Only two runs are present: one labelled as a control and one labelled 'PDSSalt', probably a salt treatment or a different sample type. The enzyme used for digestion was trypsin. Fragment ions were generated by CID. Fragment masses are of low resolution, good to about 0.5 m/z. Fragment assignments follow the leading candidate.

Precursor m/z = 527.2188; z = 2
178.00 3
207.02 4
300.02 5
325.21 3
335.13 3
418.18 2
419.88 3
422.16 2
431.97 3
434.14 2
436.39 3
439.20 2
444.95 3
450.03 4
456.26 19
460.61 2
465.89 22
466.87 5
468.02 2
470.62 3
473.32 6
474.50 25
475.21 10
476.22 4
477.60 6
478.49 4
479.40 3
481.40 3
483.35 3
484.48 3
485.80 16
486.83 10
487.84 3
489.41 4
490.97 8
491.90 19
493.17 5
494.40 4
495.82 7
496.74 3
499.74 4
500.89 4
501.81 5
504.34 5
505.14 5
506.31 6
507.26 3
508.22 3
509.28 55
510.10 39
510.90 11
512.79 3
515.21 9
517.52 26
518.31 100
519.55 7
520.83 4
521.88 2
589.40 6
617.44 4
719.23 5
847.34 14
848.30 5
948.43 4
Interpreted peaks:
m/z 207.02: y2
m/z 335.13: y3
m/z 465.89: b8-H2O(2+) or y4
m/z 518.31: p-H2O(2+)
m/z 719.23: b6
m/z 847.34: b7
m/z 848.30: b7+i
m/z 948.43: b8
Best hit: YHSEAMQTS, probability 0.95
Modifications: none
Calculated mass: 1052.4233 Da
Error: -0.2 ppm
Matched intensity: 27%
Order not fixed by the main ion series: Y1-M6